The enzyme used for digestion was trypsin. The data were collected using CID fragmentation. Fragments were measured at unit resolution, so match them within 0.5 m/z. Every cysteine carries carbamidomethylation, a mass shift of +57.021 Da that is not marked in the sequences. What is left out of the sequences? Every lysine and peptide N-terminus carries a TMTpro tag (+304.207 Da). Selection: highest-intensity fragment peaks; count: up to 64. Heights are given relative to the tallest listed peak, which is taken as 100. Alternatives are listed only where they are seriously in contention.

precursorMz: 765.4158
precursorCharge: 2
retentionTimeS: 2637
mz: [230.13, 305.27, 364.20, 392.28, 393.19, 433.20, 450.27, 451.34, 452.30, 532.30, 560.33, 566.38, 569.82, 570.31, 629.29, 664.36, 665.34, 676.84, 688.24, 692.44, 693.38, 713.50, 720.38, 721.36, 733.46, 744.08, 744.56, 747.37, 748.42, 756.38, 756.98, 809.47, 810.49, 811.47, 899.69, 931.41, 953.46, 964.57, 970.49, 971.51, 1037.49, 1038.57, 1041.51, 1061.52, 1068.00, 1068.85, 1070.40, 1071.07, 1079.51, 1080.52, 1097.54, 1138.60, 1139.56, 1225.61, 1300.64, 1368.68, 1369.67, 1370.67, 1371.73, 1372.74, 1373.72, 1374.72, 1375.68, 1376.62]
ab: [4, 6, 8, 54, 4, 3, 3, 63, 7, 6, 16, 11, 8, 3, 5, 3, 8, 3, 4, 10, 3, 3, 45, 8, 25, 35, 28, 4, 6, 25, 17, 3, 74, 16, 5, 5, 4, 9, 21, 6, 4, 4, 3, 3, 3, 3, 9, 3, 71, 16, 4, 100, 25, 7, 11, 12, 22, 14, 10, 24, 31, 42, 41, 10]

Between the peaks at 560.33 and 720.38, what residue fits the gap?
Subtraction gives 160.05, which matches the residue mass of cysteine (C) with carbamidomethylation (160.03).

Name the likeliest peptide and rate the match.
SPACPFDK [very high, 99%]

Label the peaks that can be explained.
364.20,a1
392.28,b1
393.19,b1 M+1
451.34,y1
452.30,y1 M+1
532.30,a3
560.33,b3
566.38,y2
569.82,y7^2+
692.44,a4
713.50,y3
720.38,b4
721.36,b4 M+1
756.38,p-H2O^2+
810.49,y4
811.47,y4 M+1
953.46,y5-NH3
964.57,b6
970.49,y5
971.51,y5 M+1
1041.51,y6
1061.52,b7-H2O
1079.51,b7
1080.52,b7 M+1
1138.60,y7
1139.56,y7 M+1

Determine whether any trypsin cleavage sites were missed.
No, none.

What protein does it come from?
Transcription regulator protein BACH2 (BACH2, Q9BYV9), residues 367 to 374.

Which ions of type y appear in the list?
y1, y2, y3, y4, y5, y6 and y7.